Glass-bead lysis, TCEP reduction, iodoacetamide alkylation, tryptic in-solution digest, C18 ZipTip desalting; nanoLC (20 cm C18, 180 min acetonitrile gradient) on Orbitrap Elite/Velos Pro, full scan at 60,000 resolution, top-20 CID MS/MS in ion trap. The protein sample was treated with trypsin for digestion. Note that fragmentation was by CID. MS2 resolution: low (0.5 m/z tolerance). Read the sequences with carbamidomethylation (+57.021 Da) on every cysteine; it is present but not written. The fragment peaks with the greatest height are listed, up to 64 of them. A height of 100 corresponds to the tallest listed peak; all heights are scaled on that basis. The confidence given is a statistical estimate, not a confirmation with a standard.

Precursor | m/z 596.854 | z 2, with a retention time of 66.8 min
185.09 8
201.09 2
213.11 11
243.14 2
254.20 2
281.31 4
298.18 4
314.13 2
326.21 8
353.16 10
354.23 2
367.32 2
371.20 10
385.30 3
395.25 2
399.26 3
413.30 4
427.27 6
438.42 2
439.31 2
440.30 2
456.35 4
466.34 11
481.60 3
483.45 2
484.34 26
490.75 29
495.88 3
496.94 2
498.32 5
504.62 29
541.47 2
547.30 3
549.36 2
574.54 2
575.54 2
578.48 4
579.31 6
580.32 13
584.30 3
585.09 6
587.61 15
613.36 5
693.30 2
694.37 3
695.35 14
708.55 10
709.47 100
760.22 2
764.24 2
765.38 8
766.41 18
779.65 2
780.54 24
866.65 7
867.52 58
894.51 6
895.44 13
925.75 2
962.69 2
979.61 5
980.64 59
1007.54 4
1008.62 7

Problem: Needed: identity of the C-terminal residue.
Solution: Lysine (K)

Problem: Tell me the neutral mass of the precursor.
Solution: The m/z less the proton mass (1.00728), all multiplied by 2, is 1191.693 Da.

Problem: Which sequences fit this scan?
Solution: {"VLISAPATGDLK[Label:13C(6)15N(2)]": 0.99}

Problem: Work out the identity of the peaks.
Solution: b2 213.11 | b3 326.21 | a4 385.30 | b4 413.30 | a5 456.35 | b5-H2O 466.34 | b5 484.34 | y10^2 490.75 | y7 709.47 | y8 780.54 | y9 867.52 | y10 980.64

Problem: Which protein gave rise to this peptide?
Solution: Glyceraldehyde-3-phosphate dehydrogenase (gapA, P0A038), residues 117 to 128 (other genes whose proteins hold it: 10).

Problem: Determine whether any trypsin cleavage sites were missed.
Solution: Count: 0.